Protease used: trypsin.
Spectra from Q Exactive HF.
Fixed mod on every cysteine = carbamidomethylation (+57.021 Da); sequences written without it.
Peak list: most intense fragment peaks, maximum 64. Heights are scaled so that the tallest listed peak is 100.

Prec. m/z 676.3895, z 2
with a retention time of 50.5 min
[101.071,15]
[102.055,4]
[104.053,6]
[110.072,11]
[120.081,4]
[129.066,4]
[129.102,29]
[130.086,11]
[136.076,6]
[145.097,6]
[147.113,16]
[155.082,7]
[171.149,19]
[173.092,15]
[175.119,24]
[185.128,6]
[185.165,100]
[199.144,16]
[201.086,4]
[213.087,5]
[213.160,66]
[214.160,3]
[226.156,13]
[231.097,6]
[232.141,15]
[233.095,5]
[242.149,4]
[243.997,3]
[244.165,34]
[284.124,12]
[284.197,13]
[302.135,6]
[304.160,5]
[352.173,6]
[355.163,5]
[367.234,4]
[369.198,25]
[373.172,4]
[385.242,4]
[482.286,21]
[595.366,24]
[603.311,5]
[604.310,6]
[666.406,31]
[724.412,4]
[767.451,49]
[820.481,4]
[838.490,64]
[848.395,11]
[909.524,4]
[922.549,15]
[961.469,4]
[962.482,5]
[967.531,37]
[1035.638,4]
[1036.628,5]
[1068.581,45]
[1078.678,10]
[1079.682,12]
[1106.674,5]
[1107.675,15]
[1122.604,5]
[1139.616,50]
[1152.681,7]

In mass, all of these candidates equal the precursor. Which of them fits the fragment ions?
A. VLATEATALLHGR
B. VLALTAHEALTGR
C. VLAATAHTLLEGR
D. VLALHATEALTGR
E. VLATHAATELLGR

Answer A: VLATEATALLHGR.

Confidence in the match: near certain
Ion assignments:
mz,ion
102.055,imm. E
110.072,imm. H
145.097,internal-AT-CO
155.082,internal-AT-H2O
173.092,internal-AT
175.119,y1
185.128,internal-LA
185.165,a2
201.086,internal-EA
213.087,internal-TE-H2O
213.160,b2
231.097,internal-TE
232.141,y2
284.124,internal-ATE-H2O
284.197,b3
302.135,internal-ATE
352.173,y3-NH3
367.234,b4-H2O
369.198,y3
373.172,internal-ATEA
385.242,b4
482.286,y4
595.366,y5
666.406,y6
767.451,y7
820.481,y8-H2O
838.490,y8
967.531,y9
1068.581,y10
1139.616,y11